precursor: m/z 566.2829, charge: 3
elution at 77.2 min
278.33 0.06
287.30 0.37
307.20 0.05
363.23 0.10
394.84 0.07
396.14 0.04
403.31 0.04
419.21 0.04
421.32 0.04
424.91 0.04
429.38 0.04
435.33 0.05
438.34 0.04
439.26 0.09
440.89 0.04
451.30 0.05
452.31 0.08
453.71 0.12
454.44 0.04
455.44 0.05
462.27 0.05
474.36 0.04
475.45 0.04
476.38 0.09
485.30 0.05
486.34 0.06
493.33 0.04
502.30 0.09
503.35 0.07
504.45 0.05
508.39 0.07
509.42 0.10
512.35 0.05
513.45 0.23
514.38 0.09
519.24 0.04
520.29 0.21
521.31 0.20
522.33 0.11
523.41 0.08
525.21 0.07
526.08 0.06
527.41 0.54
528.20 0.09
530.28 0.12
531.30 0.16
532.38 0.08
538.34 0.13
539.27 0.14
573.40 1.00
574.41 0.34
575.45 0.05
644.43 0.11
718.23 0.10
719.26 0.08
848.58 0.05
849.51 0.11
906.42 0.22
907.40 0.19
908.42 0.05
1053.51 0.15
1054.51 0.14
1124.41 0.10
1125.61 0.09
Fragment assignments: y5++ = 287.30 | y3 = 363.23 | y8++ = 424.91 | b7++ = 453.71 | y4 = 476.38 | y13+++ = 520.29 | b8++ = 527.41 | y5 = 573.40 | y5 13C = 574.41 | y6 = 644.43 | b12++ or b5 = 718.23 | y8 = 848.58 | b6 = 849.51 | b7 = 906.42 | b8 = 1053.51 | b9 = 1124.41
Best match: [Delta:H(2)C(2)]-LHFFM[Oxidation]MGFAPLTSR
Certainty: 0.55
Other candidates: [Delta:H(2)C(2)]-LHFFMM[Oxidation]GFAPLTSR 0.25; something unlisted 0.20
Precursor neutral mass: 1695.827 Da

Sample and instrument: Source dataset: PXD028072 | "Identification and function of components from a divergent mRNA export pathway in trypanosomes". Biological source: Trypanosoma cruzi Dm28c. The proteins were cleaved with trypsin. The measurements were made on LTQ Orbitrap XL ETD. Fragment m/z values are accurate only to about 0.5.